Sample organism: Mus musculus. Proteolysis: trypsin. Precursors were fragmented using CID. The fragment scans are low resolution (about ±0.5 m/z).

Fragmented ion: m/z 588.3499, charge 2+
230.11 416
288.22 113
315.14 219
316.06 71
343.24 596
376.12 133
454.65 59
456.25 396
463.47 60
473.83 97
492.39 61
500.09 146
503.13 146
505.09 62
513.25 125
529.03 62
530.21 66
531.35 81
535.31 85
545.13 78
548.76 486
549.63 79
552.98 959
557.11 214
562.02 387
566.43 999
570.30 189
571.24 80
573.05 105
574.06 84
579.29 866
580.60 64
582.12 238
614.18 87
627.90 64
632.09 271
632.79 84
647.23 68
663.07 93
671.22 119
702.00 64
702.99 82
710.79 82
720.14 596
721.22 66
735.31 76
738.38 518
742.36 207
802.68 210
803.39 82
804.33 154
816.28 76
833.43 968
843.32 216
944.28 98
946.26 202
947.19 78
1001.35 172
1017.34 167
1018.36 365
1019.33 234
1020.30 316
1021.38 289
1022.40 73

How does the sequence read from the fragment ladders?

A precursor at m/z 588.3499 with charge 2+ means a neutral mass of 1174.685 Da.

From the C-terminus, the y series, with water plus one proton (19.018) as its origin:
y? 505.09: +486.07 = perhaps E + K(+229.16) (order unknown)
y? 562.02: +56.93 = G
y? 663.07: +101.05 = T
y? 720.14: +57.07 = G
y? 833.43: +113.29 = L/I
Delta (MH+ - last y): 342.26 = L/I with the terminal +229.16

b series from the N-terminal end, starting value H+ (1.007):
b1 343.24: +342.23 = L/I with the terminal +229.16
b2 456.25: +113.01 = L/I
b3 513.25: +57.00 = G
b4 614.18: +100.93 = T
b5 671.22: +57.04 = G
b6 742.36: +71.14 = A
b7 843.32: +100.96 = T
b8 944.28: +100.96 = T
b9 1001.35: +57.07 = G
Taking water and the last b ion from MH+ leaves 156.33 = R

The assignment is (tmt)-LLGTGATTGR, and calculation gives its mass as 1174.687 Da. The ladders do not distinguish L from I.

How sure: 99%
Interpreted peaks:
| m/z | ion |
|---|---|
| 315.14 | a1 |
| 343.24 | b1 |
| 456.25 | b2 |
| 505.09 | y5 |
| 513.25 | b3 |
| 545.13 | y6-NH3 |
| 562.02 | y6 |
| 579.29 | precursor-H2O 2+ |
| 614.18 | b4 |
| 663.07 | y7 |
| 671.22 | b5 |
| 720.14 | y8 |
| 721.22 | y8 iso1 |
| 742.36 | b6 |
| 816.28 | y9-NH3 |
| 833.43 | y9 |
| 843.32 | b7 |
| 944.28 | b8 |
| 1001.35 | b9 |